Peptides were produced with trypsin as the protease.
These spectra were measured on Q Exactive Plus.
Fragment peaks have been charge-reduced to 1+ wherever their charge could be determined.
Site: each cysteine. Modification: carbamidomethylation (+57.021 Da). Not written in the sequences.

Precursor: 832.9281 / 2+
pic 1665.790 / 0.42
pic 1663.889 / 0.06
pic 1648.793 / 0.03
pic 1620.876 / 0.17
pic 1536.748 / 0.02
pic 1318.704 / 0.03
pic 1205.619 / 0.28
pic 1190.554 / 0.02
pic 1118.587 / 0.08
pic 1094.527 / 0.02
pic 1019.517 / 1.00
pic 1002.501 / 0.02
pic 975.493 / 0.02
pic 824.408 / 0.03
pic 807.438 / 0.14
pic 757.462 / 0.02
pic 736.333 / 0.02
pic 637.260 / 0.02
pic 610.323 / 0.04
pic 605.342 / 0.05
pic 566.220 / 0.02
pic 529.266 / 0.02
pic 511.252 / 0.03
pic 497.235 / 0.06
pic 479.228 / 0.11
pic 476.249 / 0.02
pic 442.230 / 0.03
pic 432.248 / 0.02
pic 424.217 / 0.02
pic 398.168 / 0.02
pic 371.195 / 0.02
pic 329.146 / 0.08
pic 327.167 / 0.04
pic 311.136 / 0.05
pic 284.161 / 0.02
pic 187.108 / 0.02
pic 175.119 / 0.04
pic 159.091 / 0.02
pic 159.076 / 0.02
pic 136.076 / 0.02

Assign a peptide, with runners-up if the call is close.
ASSTISVPDTTPFVSR (0.99)

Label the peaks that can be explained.
b2 159.08
y1 175.12
SV internal 187.11
SVP internal 284.16
b4-H2O 329.15
b5-H2O 442.23
b6-H2O 529.27
y5 605.34
y7 807.44
y9-NH3 1002.50
y9 1019.52
y10 1118.59
y11 1205.62
y12 1318.70

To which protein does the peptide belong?
Putative NAD(P)H nitroreductase (EGK68_08920, A0A3R9A4H3), residues 167 to 182; number of other genes with the same peptide: 7.

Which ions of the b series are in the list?
b2.